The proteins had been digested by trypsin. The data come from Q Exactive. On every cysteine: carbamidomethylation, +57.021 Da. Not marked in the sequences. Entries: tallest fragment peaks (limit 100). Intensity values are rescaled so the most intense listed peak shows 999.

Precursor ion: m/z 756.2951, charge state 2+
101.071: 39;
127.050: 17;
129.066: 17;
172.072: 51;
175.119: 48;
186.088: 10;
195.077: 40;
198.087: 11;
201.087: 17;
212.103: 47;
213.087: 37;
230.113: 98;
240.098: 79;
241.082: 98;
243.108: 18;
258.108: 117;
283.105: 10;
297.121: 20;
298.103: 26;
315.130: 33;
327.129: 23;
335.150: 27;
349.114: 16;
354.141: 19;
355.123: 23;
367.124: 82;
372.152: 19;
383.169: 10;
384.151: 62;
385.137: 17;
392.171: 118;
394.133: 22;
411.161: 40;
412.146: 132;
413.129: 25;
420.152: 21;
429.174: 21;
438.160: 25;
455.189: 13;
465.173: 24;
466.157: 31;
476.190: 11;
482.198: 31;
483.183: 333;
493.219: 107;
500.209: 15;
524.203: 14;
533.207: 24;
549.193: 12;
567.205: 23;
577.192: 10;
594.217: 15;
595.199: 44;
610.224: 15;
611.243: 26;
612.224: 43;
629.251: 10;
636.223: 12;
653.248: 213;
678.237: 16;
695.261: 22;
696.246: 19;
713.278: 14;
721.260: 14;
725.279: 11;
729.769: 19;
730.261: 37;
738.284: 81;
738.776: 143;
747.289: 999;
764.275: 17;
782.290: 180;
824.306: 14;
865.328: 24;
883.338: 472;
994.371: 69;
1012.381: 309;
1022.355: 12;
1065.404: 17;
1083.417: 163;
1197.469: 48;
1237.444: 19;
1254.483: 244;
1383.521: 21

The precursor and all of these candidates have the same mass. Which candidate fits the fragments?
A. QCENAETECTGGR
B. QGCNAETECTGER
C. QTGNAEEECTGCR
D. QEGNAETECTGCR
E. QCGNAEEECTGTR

(D)
Matching the b and y ions to the spectrum gives 3 for A, 3 for B, 8 for C, 17 for D and 2 for E.

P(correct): 99%
Assignments: 747.289 [precursor-H2O++], 883.338 [y7], 483.183 [b5-NH3], 1012.381 [y8], 1254.483 [y11], 653.248 [y5], 782.290 [y6], 1083.417 [y9], 412.146 [b4-NH3], 392.171 [y3], 258.108 [b2], 493.219 [y4], 241.082 [b2-NH3], 230.113 [a2], 240.098 [b2-H2O], 994.371 [y8-H2O], 172.072 [int GN], 1197.469 [y10], 175.119 [y1], 612.224 [b6-NH3], 411.161 [b4-H2O], 101.071 [a1], 315.130 [b3], 482.198 [b5-H2O], 335.150 [y2], 298.103 [b3-NH3], 611.243 [b6-H2O], 533.207 [y9-H2O++], 865.328 [y7-H2O], 429.174 [b4], 1383.521 [y12], 297.121 [b3-H2O], 372.152 [int EGNA], 243.108 [int GNA], 764.275 [y6-H2O], 1065.404 [y9-H2O], 201.087 [int AE], 500.209 [b5], 713.278 [b7-NH3], 636.223 [y5-NH3], 476.190 [y4-NH3], 629.251 [b6], 186.088 [int NA]